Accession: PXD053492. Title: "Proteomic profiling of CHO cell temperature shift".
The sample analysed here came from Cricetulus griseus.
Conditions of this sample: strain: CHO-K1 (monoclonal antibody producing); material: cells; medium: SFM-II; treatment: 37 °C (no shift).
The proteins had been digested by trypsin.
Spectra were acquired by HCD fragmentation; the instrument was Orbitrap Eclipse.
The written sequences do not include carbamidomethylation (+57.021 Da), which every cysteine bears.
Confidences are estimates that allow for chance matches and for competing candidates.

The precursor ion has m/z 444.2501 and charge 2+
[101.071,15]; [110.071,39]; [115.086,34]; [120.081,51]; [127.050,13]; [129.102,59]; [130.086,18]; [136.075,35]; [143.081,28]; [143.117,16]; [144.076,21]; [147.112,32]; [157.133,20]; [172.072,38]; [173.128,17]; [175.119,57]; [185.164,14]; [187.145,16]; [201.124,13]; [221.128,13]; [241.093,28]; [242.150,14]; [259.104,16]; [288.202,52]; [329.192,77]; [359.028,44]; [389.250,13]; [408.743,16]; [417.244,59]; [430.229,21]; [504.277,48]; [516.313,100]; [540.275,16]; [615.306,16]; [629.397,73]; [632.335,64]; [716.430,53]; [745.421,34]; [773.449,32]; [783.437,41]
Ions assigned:
101.071 immonium Q
115.086 a2
143.081 b2
175.119 y1
389.250 y3
504.277 y4
615.306 y5-NH3
632.335 y5
745.421 y6
Best match: AALQDLTR
Match probability: 99%
Formula: C37H66N12O13
Mass error: -1.8 ppm
Explained intensity: 23%
Cleavages seen: 5 of 7
Observed mass: 886.486 Da